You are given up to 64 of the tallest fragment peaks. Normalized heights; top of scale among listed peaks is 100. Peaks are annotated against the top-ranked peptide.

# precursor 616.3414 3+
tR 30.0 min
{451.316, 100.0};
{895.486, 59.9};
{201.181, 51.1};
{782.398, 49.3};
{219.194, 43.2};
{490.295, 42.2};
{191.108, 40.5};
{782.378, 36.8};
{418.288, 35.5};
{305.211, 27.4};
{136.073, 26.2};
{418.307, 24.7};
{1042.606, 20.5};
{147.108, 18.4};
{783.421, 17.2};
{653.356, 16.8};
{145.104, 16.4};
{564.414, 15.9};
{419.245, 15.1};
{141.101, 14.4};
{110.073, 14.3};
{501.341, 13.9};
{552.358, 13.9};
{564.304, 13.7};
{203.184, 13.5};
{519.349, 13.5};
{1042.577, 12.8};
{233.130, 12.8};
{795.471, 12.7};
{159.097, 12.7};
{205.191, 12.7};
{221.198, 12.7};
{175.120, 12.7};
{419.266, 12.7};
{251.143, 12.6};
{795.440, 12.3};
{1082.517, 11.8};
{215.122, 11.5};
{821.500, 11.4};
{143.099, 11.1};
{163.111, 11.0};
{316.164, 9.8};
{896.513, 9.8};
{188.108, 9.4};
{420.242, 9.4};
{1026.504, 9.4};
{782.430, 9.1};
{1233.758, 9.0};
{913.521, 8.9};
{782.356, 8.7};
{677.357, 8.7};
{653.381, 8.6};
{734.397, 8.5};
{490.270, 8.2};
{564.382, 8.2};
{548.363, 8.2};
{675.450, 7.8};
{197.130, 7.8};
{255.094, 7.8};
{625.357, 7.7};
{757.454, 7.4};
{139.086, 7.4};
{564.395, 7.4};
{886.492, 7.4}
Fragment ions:
451.316: y1
564.395: y2
821.500: y4
490.295: b2
653.356: b3
782.398: b4
895.486: b5
1026.504: b6
625.357: a3
136.073: imm Y
305.211: intact tag
Matches:
- (+304.21)-NAYELMEQIK(+304.21) (99%)
Modified residues: an iTRAQ 8-plex tag on the N-terminus and an iTRAQ 8-plex tag on K10; Explained intensity: 32%; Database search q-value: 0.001; Stretches of unproven order: N1-A2, E7-Q8

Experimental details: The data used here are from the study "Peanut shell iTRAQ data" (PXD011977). Sample source (organism): Arachis hypogaea. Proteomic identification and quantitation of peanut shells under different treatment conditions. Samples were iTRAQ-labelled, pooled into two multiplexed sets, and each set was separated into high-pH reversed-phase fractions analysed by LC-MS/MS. Sample conditions: run type: fraction series; material: shell; extract: high-pH reversed-phase peptide fraction; itraq channels: mixed treatment conditions. The protein sample was treated with trypsin for digestion. MS used: TripleTOF 5600.